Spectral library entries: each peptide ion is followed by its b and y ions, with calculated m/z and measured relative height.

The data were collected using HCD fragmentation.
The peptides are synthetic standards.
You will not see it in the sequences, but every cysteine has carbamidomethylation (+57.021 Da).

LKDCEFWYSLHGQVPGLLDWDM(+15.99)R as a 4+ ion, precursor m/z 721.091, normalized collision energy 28
175.119 33 y1
242.186 40 b2
312.134 87 y4++
322.154 202 y2
357.213 17 b3
369.647 85 y5++
426.189 211 y6++
437.181 245 y3
482.731 22 y7++
490.221 12 b7++
517.244 8 b4
555.589 16 b13+++
559.769 202 y9++
588.612 8 b14+++
609.303 9 y10++
623.261 466 y4
639.970 8 b16+++
646.286 29 b5
715.359 25 b18+++
738.288 999 y5
768.851 10 b12++
770.372 10 y13++
793.355 35 b6
832.880 251 b13++
851.372 296 y6
870.430 15 y15++
882.414 573 b14++
951.962 29 y16++
959.451 630 b16++
964.456 18 y7
979.434 31 b7
1015.993 495 b17++
1021.477 56 y8
1072.535 43 b18++
1118.530 44 y9
1118.536 44 y18++
1130.049 59 b19++
1142.498 17 b8
1229.530 10 b9
1342.614 7 b10
1479.673 10 b11
1763.821 14 b14

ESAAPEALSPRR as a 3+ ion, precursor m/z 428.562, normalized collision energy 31
175.119 82 y1
214.640 3 y3++
217.082 11 b2
258.156 9 y4++
288.119 14 b3
314.698 15 y5++
350.217 206 y6++
414.738 161 y7++
428.273 36 y3
463.264 999 y8++
498.783 162 y9++
515.305 36 y4
534.301 139 y10++
577.817 59 y11++
628.389 25 y5
699.426 45 y6
828.469 33 y7
925.521 9 y8

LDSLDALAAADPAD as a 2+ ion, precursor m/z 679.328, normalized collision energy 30
134.045 69 y1
205.082 74 y2
229.118 89 b2
302.135 999 y3
316.150 104 b3
417.162 227 y4
559.236 75 y6
615.298 132 b6
630.273 104 y7
728.383 81 b7
799.420 79 b8
870.457 55 b9
1056.521 35 b11

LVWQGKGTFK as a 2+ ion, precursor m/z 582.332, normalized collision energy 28
147.113 343 y1
213.160 218 b2
294.181 66 y2
399.239 40 b3
452.250 83 y4
476.256 863 y8++
525.790 265 y9++
527.298 38 b4
580.345 55 y5
637.367 398 y6
765.425 277 y7
870.483 56 b8
951.505 999 y8
1017.552 51 b9
1050.573 40 y9

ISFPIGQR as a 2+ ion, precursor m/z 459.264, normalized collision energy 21
175.119 60 y1
201.123 901 b2
285.672 306 y5++
303.178 21 y2
348.192 38 b3
359.206 719 y6++
360.199 50 y3
445.245 26 b4
473.283 53 y4
570.336 999 y5
804.436 340 y7

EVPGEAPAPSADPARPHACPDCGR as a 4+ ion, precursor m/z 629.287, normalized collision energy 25
229.118 172 b2
302.629 17 y5++
382.644 20 y6++
392.171 51 y3
418.163 12 y7++
465.212 168 y12+++
503.554 13 y13+++
512.235 10 b5
527.233 24 y14+++
556.244 14 y15+++
583.272 23 b6
588.595 472 y16+++
604.251 68 y5
612.274 106 y17+++
644.625 582 y18+++
668.304 208 y19+++
697.314 289 y12++
711.318 39 y20+++
730.325 133 y21+++
754.828 97 y13++
762.676 999 y22+++
790.346 41 y14++
833.862 65 y15++
882.389 177 y16++
917.907 24 y17++
966.434 131 y18++
1001.952 14 y19++

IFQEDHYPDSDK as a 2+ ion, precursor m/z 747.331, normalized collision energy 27
147.113 219 y1
261.160 264 b2
262.140 107 y2
349.172 518 y3
389.218 159 b3
464.199 54 y4
518.261 72 b4
553.225 45 y9++
561.251 860 y5
617.255 496 y10++
633.288 90 b5
674.278 18 b11++
690.789 999 y11++
724.315 317 y6
770.347 262 b6
861.374 293 y7
933.410 484 b7
976.401 236 y8
1030.463 18 b8
1105.443 352 y9
1145.490 278 b9
1232.522 36 b10
1233.502 306 y10
1347.549 162 b11
1380.570 54 y11

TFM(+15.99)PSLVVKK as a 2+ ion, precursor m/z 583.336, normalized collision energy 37
147.113 215 y1
249.123 418 b2
275.208 288 y2
374.276 259 y3
385.760 89 y7++
396.159 124 b3
459.278 97 y8++
473.345 125 y4
532.812 7 y9++
586.429 75 y5
673.461 121 y6
770.513 999 y7
917.549 154 y8

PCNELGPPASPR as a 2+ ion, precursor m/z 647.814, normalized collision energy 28
175.119 55 y1
258.091 418 b2
272.172 111 y2
312.677 17 y6++
359.204 116 y3
372.134 162 b3
430.241 33 y4
501.176 402 b4
527.294 72 y5
599.288 87 y11++
614.260 263 b5
624.346 613 y6
671.282 104 b6
681.368 999 y7
794.452 356 y8
923.495 135 y9
936.424 29 b9
1023.456 23 b10
1037.537 331 y10
1197.568 94 y11